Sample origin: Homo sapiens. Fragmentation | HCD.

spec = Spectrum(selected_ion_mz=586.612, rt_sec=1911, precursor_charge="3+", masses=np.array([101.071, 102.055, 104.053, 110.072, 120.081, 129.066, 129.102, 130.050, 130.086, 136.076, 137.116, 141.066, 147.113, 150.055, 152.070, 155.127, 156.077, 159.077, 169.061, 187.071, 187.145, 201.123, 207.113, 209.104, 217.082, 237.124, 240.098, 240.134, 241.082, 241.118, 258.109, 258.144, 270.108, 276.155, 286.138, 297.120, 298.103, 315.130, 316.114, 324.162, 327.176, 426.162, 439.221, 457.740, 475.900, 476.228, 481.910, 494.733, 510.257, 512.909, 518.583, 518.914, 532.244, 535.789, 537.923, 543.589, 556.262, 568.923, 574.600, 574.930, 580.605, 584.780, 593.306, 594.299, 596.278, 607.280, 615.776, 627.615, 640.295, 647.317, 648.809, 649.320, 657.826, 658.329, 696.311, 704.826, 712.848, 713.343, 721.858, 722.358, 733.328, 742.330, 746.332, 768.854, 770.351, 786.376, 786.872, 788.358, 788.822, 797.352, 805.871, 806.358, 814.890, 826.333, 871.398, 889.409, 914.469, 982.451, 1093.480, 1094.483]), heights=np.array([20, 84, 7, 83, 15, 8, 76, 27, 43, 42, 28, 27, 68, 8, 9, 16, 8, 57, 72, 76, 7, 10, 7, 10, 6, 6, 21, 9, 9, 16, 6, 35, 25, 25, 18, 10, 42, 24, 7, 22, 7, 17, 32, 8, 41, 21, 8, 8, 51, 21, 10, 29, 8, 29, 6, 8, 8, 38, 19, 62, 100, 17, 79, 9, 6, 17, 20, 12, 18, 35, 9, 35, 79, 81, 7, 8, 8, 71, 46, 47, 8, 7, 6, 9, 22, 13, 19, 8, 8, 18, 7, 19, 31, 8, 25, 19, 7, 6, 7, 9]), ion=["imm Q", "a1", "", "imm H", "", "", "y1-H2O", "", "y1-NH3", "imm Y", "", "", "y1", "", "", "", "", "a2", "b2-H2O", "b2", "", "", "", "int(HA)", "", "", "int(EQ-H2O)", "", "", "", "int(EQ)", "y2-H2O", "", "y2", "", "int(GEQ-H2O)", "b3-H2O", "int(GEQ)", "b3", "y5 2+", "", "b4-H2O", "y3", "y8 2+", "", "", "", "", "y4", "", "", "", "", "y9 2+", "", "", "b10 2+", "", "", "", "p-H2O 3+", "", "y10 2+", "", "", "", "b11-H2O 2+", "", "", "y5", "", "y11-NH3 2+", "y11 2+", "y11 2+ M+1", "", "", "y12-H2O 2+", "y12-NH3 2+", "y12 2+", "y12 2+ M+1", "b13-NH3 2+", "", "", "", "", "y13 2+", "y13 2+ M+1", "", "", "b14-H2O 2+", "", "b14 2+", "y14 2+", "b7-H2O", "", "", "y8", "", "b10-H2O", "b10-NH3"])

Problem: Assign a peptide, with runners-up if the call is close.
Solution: EGEQEDRPGLHAYEK
Confidence in the match: 99%
Close rivals: n/a

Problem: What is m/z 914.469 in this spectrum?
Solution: The signal at m/z 914.469 corresponds to y8, namely the last 8 residues (PGLHAYEK), charge 1+.

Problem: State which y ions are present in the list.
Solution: y1, y2, y3, y4, y5, y8, y9, y10, y11, y12, y13 and y14.

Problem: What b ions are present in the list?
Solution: b2, b3, b10 and b14.

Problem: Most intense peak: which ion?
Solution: It is p-H2O 3+ at m/z 580.605: the whole peptide after loss of water.